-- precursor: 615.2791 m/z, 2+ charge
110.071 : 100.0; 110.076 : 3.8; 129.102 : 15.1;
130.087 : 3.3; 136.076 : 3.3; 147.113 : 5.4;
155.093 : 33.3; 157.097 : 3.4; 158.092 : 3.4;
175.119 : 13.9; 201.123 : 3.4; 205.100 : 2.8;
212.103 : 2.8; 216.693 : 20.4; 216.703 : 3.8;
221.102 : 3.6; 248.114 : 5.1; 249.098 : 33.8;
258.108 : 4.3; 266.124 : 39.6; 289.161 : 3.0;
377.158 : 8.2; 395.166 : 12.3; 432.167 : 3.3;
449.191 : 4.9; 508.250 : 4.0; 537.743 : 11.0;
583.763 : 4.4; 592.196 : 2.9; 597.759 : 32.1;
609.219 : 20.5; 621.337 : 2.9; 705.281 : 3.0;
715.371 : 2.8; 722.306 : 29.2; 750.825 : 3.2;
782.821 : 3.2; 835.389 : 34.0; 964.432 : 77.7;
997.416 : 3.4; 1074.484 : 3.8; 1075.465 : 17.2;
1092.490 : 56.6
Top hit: HQEILC(+57.02)C(+57.02)NR
Confidence: 99%
PTMs: carbamidomethylation on C6 and carbamidomethylation on C7 | Precursor error: -0.4 ppm | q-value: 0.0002 | Order taken from the database: none
Peaks accounted for: immonium H at 110.071; y1-17 at 158.092; y1 at 175.119; b2-18 at 248.114; b2-17 at 249.098; int(QE) at 258.108; b2 at 266.124; y2 at 289.161; b3-18 at 377.158; b3 at 395.166; y3-17 at 432.167; y3 at 449.191; b4 at 508.250; y8-18^2 at 537.743; y4-17 at 592.196; y4 at 609.219; b5 at 621.337; y5-17 at 705.281; y5 at 722.306; y6 at 835.389; y7 at 964.432; y8-18 at 1074.484; y8-17 at 1075.465; y8 at 1092.490

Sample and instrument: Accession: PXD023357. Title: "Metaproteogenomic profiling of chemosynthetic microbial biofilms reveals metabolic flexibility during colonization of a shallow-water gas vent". The sample: organism: microbial mat metagenome (Epsilon- and Gammaproteobacteria); material: filamentous microbial biofilm; setting: shallow-water marine gas vent, about 3 m depth; extract: total protein, Laemmli buffer and urea, in-gel trypsin digest; method: label-free nanoLC-MS/MS, C18, Q Exactive HF, data-dependent acquisition. Digest: trypsin.